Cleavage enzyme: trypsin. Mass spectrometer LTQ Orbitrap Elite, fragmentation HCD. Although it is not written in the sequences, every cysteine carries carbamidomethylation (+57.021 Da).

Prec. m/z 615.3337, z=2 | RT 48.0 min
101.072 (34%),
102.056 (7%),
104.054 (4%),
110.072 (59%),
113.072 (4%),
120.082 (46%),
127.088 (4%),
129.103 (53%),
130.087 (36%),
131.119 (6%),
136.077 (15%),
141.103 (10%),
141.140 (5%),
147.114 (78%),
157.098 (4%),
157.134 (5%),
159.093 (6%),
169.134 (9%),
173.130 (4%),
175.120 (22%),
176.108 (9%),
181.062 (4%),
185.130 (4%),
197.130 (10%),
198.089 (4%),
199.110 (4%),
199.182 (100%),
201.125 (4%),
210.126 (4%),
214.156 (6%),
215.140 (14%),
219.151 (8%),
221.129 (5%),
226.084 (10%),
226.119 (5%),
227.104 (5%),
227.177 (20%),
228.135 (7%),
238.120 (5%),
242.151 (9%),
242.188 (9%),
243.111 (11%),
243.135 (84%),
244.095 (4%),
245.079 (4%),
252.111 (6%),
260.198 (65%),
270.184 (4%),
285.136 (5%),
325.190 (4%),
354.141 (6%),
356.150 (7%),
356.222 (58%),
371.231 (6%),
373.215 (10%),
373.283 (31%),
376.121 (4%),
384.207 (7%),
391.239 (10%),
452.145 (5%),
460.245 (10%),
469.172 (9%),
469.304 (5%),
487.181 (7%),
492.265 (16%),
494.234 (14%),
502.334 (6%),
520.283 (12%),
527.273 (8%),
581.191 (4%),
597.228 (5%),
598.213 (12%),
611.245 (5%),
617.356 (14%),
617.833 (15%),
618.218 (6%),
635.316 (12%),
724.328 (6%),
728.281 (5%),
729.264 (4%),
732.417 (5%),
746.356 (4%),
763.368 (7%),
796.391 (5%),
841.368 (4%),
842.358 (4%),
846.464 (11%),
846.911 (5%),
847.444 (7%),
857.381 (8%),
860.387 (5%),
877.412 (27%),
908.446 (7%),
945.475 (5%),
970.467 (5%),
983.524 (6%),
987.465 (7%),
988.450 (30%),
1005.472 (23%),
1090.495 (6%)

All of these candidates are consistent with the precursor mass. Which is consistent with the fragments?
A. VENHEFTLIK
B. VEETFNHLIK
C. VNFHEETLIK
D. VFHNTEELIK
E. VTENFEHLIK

Chosen: D (VFHNTEELIK). Ion types: b and y; matched: 5 for A, 5 for B, 6 for C, 10 for D and 6 for E.

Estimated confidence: secure, 99%
Fragment matches:
- y(1), 147.114
- y(2), 260.198
- immonium H, 110.072
- internal ELI, 356.222
- y(1)-H2O, 129.103
- immonium F, 120.082
- y(1)-NH3, 130.087
- y(3), 373.283
- y(8)++, 492.265
- y(7), 846.464
- y(2)-H2O, 242.188
- a(2), 219.151
- b(7), 857.381
- b(3), 384.207
- immonium E, 102.056
- y(8), 983.524
- b(8), 970.467
- y(6), 732.417